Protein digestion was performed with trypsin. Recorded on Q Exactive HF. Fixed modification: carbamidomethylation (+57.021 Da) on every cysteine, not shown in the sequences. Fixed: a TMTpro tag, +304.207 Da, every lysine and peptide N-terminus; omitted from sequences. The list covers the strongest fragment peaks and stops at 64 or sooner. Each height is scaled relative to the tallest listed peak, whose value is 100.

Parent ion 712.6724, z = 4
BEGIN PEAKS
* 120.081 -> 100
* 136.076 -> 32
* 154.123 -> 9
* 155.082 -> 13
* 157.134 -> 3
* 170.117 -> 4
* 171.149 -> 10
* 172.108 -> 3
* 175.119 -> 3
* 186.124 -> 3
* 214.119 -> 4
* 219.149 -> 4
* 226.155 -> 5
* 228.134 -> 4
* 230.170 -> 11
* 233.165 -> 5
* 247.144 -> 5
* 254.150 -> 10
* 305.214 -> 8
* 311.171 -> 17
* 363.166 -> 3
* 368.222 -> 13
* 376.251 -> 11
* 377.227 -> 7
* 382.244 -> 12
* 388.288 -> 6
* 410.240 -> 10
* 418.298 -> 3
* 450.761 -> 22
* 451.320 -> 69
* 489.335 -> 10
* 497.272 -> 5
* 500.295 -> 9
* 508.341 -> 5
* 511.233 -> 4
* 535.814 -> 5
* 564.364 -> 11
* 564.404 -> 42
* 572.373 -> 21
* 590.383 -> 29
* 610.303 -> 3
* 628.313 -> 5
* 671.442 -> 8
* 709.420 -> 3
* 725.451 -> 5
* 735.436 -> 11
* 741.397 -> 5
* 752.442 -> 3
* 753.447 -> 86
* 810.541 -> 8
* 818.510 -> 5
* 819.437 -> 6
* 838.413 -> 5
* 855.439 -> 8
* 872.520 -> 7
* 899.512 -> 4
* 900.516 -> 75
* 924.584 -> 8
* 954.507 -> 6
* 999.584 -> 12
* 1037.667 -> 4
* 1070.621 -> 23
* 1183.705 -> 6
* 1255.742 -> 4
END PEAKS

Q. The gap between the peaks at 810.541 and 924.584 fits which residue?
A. Subtraction gives 114.043, which matches the residue mass of asparagine (N) (114.043).

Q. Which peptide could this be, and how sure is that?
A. ALTYFVALPGVGVSMLNVFLK - 99%

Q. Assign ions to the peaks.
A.
m/z 120.081: imm. F
m/z 136.076: imm. Y
m/z 155.082: internal PG
m/z 186.124: internal NV-CO
m/z 214.119: internal NV
m/z 219.149: internal FV-CO
m/z 228.134: internal LN
m/z 247.144: internal FV
m/z 254.150: internal PGV
m/z 305.214: intact tag
m/z 311.171: internal PGVG
m/z 376.251: b1
m/z 410.240: internal PGVGV
m/z 451.320: y1
m/z 489.335: b2
m/z 497.272: internal PGVGVS
m/z 564.404: y2
m/z 572.373: b3-H2O
m/z 590.383: b3
m/z 725.451: a4
m/z 735.436: b4-H2O
m/z 753.447: b4
m/z 810.541: y4
m/z 872.520: a5
m/z 900.516: b5
m/z 924.584: y5
m/z 999.584: b6
m/z 1037.667: y6
m/z 1070.621: b7
m/z 1183.705: b8
m/z 1255.742: y8

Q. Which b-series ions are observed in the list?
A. b1, b2, b3, b4, b5, b6, b7 and b8.